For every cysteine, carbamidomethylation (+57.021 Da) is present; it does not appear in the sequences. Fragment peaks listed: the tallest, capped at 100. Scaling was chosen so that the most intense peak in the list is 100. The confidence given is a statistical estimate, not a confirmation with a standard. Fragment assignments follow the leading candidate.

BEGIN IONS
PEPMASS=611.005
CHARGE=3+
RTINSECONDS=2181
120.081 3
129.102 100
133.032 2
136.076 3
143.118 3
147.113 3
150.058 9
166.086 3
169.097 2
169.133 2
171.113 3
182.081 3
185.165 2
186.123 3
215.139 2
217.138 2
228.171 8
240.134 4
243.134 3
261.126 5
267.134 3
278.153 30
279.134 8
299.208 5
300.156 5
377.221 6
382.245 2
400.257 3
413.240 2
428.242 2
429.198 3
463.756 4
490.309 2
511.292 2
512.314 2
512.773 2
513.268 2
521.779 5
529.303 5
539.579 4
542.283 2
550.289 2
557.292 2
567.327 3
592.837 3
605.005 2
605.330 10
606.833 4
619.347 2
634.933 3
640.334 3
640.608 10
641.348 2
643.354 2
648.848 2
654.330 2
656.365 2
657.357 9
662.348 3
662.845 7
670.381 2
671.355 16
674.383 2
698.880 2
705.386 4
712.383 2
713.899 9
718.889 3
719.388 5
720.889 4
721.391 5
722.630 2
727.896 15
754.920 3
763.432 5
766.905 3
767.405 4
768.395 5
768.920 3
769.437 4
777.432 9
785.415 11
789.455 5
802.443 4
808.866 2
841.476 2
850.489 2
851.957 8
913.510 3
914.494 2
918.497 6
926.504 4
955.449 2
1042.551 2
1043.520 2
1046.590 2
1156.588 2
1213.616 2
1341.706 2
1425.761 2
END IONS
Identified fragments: 143.118 = internal-GI-CO, 150.058 = y1+, 169.097 = b2-NH3+, 171.113 = internal-GI, 186.123 = b2+, 215.139 = internal-IT, 228.171 = internal-VK, 243.134 = internal-LE, 261.126 = y2-NH3+, 278.153 = y2+, 299.208 = b3+, 300.156 = internal-EGL, 377.221 = y3+, 382.245 = b4-H2O+, 400.257 = b4+, 413.240 = internal-GLEI, 429.198 = internal-EGLE, 490.309 = y4+, 511.292 = b5-H2O+, 512.773 = b9-H2O++, 513.268 = b9-NH3++, 521.779 = b9++, 529.303 = b5+, 550.289 = b10++, 605.005 = precursor-H2O+++, 605.330 = precursor-NH3+++, 606.833 = b11++, 619.347 = y5+, 640.334 = b6-NH3+, 657.357 = b6+, 662.348 = b12-H2O++, 662.845 = b12-NH3++, 671.355 = b12++, 718.889 = b13-H2O++, 719.388 = b13-NH3++, 727.896 = b13++, 766.905 = y13++, 767.405 = b7-H2O+, 768.395 = b7-NH3+, 768.920 = b14-NH3++, 777.432 = b14++, 785.415 = b7+, 789.455 = y7+, 841.476 = b15++, 851.957 = y15++, 913.510 = b8+, 918.497 = y8+, 1042.551 = b9+, 1046.590 = y9+, 1341.706 = b12+
Peptide candidates:
1. KGITEQQKEGLEIVKM | 99%
Modifications: none; Formula: C79H139N21O26S; Matched intensity: 51%; Bond coverage: 15 of 15; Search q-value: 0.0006; Source protein: X-ray repair cross-complementing protein 5 (XRCC5, P13010); Protein positions: 195-210; Stretches of unproven order: none

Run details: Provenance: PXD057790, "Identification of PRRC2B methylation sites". The biological material was derived from Homo sapiens. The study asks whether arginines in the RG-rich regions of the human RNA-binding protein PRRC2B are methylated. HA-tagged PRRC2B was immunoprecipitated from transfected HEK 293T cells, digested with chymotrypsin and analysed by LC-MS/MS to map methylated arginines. Sample conditions: strain: HEK 293T; extract: chymotrypsin digest. Digest: chymotrypsin. Fragmentation was carried out by HCD, with Q Exactive as the instrument.